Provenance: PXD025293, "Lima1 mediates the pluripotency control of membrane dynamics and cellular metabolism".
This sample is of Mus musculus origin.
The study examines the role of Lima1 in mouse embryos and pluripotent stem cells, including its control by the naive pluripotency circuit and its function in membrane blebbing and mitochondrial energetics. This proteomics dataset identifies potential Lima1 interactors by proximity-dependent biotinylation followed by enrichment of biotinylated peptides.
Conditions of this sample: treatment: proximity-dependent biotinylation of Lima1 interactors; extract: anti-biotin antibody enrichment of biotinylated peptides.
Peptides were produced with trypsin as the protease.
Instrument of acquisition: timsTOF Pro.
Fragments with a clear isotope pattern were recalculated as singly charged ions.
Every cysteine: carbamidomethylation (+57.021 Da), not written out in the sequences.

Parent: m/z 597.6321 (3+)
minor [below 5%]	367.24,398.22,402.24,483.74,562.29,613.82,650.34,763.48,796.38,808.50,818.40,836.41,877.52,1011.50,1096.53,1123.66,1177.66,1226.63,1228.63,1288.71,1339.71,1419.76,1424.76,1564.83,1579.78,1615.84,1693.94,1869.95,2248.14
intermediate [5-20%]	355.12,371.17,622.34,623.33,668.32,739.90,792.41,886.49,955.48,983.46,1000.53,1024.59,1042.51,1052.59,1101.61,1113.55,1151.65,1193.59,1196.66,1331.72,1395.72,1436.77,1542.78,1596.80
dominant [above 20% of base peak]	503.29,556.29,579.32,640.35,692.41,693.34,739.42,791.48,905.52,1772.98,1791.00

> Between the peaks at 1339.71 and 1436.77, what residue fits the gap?
Gap: 97.06 | Match: proline (P) | Residue mass: 97.05

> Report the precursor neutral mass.
A neutral mass of 1789.874 Da follows from (m/z − 1.00728) × 3.

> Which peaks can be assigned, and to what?
b3 (355.12); internal-CPL (371.17); y4 (556.29); y10 2+ (613.82); y5 (693.34); y6 (792.41); b8-H2O (818.40); b8 (836.41); y7 (955.48); y8 (1042.51); y9-NH3 (1096.53); y9 (1113.55); y10 (1226.63); y11 (1339.71); y12 (1436.77); y13-NH3 (1579.78); y13 (1596.80)

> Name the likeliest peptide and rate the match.
- GHCPLLASYVHYAFR	99%

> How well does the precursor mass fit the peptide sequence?
Against the calculated m/z of 597.6314, the error is +1.2 ppm.

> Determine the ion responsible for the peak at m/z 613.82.
The signal at m/z 613.82 corresponds to y10 2+, namely the last 10 residues (LASYVHYAFR), charge 2+.

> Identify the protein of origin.
Dedicator of cytokinesis protein 6 (Dock6, Q8VDR9), residues 825 to 839 (shared; other genes: 1).